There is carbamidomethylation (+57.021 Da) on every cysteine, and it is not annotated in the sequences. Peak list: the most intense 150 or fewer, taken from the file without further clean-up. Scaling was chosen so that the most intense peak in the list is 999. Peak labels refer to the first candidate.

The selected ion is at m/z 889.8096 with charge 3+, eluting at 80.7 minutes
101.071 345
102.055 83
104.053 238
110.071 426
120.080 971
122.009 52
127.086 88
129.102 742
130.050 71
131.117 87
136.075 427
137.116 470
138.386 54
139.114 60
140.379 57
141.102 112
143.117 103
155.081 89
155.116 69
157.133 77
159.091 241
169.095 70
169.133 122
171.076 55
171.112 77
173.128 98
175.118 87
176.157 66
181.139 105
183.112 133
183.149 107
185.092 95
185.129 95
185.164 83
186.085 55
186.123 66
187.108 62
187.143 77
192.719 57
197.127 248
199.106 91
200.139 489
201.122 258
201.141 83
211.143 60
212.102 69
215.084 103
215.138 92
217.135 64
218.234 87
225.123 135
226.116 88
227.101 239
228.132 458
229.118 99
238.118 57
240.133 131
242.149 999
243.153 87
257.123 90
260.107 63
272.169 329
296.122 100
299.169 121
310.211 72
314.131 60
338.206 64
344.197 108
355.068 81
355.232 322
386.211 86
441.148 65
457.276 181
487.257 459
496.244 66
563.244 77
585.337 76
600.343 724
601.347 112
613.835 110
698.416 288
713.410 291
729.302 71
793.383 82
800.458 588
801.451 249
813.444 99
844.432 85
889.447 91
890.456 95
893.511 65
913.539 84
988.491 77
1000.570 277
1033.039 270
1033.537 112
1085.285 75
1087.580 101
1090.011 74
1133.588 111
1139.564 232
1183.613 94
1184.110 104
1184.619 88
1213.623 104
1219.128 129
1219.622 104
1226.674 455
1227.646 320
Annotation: 175.118 -> y1; 272.169 -> y2; 386.211 -> y3; 487.257 -> y4; 600.343 -> y5; 800.458 -> y7; 913.539 -> y8; 457.276 -> y8^2; 1000.570 -> y9; 1226.674 -> y11; 613.835 -> y11^2; 1213.623 -> y21^2; 242.149 -> b2; 355.232 -> b3; 698.416 -> b6; 225.123 -> b2-NH3; 338.206 -> b3-NH3; 296.122 -> int(PES-H2O); 310.211 -> int(LPV); 314.131 -> int(PES); 344.197 -> int(PVF); 585.337 -> int(PVFLQ); 101.071 -> imm Q; 102.055 -> imm E; 104.053 -> imm M; 120.080 -> imm F; 243.153 -> b2 13C; 601.347 -> y5 13C
Candidate sequences:
#1 LQLPVFLQQMQN[Deamidated]PESLSILTNPR [very low]
#2 LQLPVFLQ[Deamidated]QMQNPESLSILTNPR [very low]
#3 LQLPVFLQQ[Deamidated]MQNPESLSILTNPR [very low]
#4 LQLPVFLQQMQ[Deamidated]NPESLSILTNPR [very low]
The fragments leave the site open.
Protein match: Ubiquilin-4 (UBQLN4, Q9NRR5) | Protein positions: 442-464 | Measured neutral mass: 2666.407 Da

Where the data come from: Material from Homo sapiens was analysed. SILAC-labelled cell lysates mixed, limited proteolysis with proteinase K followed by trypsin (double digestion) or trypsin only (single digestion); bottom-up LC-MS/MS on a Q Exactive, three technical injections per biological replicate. The sample: material: cell lysate; method: SILAC, Q Exactive; silac pair: MCF-10A vs MCF-7. Digestion enzyme: trypsin. The data were collected using HCD fragmentation.